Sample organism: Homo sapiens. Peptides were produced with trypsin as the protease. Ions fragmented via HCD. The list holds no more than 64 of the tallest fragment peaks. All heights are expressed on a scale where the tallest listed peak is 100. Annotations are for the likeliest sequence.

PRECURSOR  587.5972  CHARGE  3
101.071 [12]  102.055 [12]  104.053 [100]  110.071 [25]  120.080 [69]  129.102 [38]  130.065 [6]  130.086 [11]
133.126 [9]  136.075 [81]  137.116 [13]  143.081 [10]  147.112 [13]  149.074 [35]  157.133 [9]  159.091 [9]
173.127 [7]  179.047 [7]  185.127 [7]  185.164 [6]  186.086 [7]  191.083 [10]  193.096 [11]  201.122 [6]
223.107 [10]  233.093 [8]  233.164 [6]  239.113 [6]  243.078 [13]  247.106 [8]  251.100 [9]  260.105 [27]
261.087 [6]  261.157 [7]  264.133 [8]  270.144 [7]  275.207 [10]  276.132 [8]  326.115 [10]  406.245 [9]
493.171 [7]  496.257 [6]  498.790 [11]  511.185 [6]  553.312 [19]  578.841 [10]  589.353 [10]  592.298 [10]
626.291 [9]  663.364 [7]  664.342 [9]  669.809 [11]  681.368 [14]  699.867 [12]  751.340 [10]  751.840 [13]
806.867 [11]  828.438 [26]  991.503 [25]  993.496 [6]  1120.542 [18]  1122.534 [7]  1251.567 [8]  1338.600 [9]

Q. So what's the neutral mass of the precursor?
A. A neutral mass of 1759.770 Da follows from (m/z − 1.00728) × 3.

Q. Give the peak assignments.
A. immonium Q (101.071); immonium E (102.055); immonium M (104.053); immonium F (120.080); y_1-H2O (129.102); y_1-NH3 (130.086); immonium Y (136.075); y_1 (147.112); YS-CO internal (223.107); ME-CO internal (233.093); b_2-NH3 (243.078); YS internal (251.100); b_2 (260.105); ME internal (261.087); y_2 (275.207); FQ internal (276.132); y_3 (406.245); b_4-NH3 (493.171); y_7++ (496.257); YSME internal (511.185); y_4 (553.312); y_9++ (626.291); y_5-NH3 (664.342); y_10++ (669.809); y_5 (681.368); y_11++ (751.340); y_11++ iso1 (751.840); y_12-NH3++ (806.867); y_6 (828.438); y_7 (991.503); y_8 (1120.542); y_9 (1251.567); y_10 (1338.600)

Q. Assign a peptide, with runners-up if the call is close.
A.
1. MQYSMEYFQFMKK	0.99

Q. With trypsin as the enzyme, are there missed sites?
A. 1, located after K12.

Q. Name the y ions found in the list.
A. y1, y2, y3, y4, y5, y6, y7, y8, y9, y10 and y11.

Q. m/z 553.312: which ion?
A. Ion y_4 is the peak at m/z 553.312: the last 4 residues (FMKK), charge 1+.